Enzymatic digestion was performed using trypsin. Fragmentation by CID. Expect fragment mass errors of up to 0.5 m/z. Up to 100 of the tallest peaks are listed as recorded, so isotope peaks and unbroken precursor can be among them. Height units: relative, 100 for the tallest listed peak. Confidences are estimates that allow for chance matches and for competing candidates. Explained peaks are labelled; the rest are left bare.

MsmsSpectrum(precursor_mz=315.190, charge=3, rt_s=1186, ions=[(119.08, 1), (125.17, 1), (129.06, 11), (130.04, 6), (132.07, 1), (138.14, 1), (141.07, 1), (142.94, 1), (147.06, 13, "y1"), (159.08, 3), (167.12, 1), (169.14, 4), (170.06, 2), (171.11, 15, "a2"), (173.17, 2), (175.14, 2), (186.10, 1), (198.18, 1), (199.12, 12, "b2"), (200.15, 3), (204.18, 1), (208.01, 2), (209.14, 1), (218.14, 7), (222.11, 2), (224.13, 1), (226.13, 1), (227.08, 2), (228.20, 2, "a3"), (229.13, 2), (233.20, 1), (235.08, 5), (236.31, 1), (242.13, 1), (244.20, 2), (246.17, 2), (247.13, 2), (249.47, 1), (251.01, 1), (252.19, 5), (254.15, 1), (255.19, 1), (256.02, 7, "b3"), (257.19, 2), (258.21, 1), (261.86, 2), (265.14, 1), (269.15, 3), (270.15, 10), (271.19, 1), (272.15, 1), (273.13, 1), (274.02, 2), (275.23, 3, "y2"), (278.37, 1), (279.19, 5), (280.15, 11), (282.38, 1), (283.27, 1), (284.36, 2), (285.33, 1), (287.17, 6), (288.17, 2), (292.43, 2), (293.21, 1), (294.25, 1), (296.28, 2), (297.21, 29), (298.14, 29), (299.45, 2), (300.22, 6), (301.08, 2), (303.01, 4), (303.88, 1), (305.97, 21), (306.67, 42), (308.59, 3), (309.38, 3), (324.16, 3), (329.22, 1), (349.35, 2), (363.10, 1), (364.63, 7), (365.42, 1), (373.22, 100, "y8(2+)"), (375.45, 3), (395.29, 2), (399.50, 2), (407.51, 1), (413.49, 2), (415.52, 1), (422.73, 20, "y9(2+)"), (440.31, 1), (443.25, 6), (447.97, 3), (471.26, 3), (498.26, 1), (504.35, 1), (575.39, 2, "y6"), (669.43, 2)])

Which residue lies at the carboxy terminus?
Lysine [K].

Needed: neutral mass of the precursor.
First m/z − 1.00728, then × 3: 942.548 Da.

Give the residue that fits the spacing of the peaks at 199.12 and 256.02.
Peak-to-peak difference 56.90; matches glycine (G), residue mass 57.02.

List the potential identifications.
  VVGIAGGDKK (98%)

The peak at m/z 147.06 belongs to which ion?
m/z 147.06 = y1; the last residue (K), charge 1+.